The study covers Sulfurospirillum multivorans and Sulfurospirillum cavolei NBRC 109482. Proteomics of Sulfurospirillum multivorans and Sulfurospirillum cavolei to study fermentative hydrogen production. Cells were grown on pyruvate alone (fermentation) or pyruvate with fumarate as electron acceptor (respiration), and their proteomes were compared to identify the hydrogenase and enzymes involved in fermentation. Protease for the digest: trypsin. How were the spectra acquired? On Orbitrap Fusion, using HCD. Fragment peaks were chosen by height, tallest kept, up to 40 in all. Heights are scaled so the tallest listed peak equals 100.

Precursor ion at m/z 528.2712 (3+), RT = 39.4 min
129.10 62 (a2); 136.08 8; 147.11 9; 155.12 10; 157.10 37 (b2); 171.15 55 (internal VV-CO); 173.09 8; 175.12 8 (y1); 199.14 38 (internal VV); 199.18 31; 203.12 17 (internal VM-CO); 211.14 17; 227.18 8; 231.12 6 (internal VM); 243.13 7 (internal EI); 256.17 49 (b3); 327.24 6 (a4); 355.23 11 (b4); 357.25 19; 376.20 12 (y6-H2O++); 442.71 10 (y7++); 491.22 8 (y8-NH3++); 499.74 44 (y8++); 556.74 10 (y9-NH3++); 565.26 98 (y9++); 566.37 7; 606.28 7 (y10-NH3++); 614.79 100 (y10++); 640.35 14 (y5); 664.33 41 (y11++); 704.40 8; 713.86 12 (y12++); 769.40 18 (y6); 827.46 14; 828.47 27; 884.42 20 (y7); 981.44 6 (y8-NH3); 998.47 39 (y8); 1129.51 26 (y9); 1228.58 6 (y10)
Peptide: GVVVVMNDEIH(cam)SAR, probability 70%